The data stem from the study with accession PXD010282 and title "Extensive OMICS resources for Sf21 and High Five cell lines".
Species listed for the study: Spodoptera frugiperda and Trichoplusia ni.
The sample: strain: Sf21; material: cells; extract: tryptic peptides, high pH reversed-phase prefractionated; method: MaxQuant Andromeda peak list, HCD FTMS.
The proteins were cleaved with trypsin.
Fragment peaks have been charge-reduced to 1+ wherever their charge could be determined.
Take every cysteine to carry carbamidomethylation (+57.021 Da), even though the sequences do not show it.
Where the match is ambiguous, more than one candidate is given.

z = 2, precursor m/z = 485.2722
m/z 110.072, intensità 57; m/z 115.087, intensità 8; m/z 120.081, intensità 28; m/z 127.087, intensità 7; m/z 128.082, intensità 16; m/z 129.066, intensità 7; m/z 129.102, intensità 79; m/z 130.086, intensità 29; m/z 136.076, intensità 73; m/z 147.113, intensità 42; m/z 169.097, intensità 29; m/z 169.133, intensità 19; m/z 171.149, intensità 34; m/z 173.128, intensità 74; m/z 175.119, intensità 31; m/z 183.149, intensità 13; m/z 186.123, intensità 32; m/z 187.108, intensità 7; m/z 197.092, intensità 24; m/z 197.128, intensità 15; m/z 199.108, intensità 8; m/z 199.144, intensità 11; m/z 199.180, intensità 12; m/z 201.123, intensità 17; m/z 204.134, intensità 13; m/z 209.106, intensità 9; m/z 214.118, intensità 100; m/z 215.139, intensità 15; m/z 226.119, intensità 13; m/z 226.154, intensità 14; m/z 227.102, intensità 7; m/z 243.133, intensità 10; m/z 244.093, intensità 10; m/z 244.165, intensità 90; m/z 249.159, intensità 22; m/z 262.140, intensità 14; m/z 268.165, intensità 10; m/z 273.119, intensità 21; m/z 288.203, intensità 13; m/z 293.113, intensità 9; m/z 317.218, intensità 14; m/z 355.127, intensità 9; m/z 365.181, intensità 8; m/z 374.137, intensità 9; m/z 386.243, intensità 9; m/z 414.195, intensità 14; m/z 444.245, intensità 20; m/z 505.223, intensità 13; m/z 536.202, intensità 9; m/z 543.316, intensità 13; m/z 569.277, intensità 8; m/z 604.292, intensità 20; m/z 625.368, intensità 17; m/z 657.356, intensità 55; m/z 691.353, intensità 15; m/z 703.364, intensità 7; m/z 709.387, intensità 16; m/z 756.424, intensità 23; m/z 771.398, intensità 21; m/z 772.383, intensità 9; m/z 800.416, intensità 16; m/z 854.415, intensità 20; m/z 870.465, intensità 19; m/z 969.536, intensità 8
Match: VNVNVAEPK
Assignment confidence: very high
Mods: none | Chemical formula: C42H72N12O14 | Error: +0.8 ppm | Bond coverage: 7 of 8 | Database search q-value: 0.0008 | Order not fixed by the main ion series: A6-E7
Annotated peaks: 214.118 = b2+; 244.165 = y2+; 129.102 = y1-H2O+; 657.356 = y6+; 147.113 = y1+; 186.123 = a2+; 130.086 = y1-NH3+; 197.092 = b2-NH3+; 756.424 = y7+; 444.245 = y4+; 870.465 = y8+; 414.195 = NVAE internal; 226.154 = y2-H2O+; 543.316 = y5+; 969.536 = precursor+